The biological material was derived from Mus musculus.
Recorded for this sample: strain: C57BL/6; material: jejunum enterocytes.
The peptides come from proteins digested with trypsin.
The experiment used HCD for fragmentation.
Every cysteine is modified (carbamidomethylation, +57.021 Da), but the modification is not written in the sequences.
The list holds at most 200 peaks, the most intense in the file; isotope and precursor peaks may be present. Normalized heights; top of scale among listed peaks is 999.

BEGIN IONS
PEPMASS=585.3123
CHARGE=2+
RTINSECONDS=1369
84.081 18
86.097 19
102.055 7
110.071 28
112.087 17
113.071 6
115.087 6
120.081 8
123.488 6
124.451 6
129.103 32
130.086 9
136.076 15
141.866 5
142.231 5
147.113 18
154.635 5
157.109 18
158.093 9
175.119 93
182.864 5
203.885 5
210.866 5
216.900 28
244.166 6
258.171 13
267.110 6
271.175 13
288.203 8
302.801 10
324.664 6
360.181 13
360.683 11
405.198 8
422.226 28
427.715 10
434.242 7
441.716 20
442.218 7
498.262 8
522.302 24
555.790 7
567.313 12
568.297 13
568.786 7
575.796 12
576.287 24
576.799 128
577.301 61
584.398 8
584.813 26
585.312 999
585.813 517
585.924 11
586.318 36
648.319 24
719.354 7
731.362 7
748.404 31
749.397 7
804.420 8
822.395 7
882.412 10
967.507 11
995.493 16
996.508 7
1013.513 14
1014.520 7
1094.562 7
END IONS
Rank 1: RGAHPEAYLR
Probability correct: 99%
Elemental formula: C51H80N18O14
Precursor mass error: -0.1 ppm
Explained intensity: 86%
Bond coverage: 6 of 9
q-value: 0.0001
Protein: N-acetylglucosamine-6-phosphate deacetylase (Amdhd2, Q8JZV7)
Location: 152-161
Taxon: Mus musculus
Observed mass: 1168.610 Da
Annotated peaks: {"86.097": "Imm-L/I", "102.055": "Imm-E", "110.071": "Imm-H", "112.087": "Imm-R-NH3", "136.076": "Imm-Y", "157.109": "y1-H2O", "158.093": "y1-NH3", "175.119": "y1", "271.175": "y2-NH3", "288.203": "y2", "324.664": "b6^2+", "360.181": "b7^2+", "360.683": "b7^2+ 13C", "405.198": "b4-NH3", "422.226": "b4", "434.242": "y3-NH3", "441.716": "b8^2+", "442.218": "b8^2+ 13C", "498.262": "b9^2+", "522.302": "y4", "576.799": "prec-NH3^2+", "577.301": "prec-NH3^2+ 13C", "585.312": "prec^2+", "585.813": "prec^2+ 13C", "586.318": "prec^2+ 13C2", "648.319": "b6", "719.354": "b7", "731.362": "y6-NH3", "748.404": "y6", "882.412": "b8", "967.507": "a9", "995.493": "b9", "1013.513": "y9", "1014.520": "y9 13C"}